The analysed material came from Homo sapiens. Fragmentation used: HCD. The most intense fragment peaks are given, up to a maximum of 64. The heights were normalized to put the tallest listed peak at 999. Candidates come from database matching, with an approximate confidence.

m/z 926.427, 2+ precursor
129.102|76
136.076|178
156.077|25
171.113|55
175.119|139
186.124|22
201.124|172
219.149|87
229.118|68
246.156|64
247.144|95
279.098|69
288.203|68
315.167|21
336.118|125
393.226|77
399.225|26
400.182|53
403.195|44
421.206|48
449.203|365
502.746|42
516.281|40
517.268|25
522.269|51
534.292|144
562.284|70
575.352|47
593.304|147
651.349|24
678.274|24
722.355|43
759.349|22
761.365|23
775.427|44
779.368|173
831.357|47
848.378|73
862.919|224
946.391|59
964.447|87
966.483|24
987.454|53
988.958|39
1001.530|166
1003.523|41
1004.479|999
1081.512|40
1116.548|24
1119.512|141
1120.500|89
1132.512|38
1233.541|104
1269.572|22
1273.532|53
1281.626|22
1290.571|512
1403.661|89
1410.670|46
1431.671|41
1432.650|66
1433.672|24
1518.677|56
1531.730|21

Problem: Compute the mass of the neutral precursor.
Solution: Taking the proton mass 1.00728 off the m/z and then multiplying by 2 gives 1850.839 Da.

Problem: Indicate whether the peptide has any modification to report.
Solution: No.

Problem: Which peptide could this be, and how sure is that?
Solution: LGYDIGNDPQGEAEFAR, near certain, 99%

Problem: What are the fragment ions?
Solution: 136.08 is Y immonium | 171.11 is b2 | 175.12 is y1 | 201.12 is int DI-CO | 229.12 is int DI | 246.16 is y2 | 279.10 is int YD | 336.12 is int GYD | 393.23 is y3 | 400.18 is int DIGN | 421.21 is a4 | 449.20 is b4 | 502.75 is y9 2+ | 522.27 is y4 | 534.29 is a5 | 562.28 is b5 | 593.30 is y5 | 722.36 is y6 | 761.37 is y7-H2O | 779.37 is y7 | 831.36 is b8-NH3 | 848.38 is b8 | 987.45 is y9-NH3 | 1004.48 is y9 | 1119.51 is y10 | 1233.54 is y11 | 1273.53 is y12-NH3 | 1290.57 is y12 | 1403.66 is y13 | 1518.68 is y14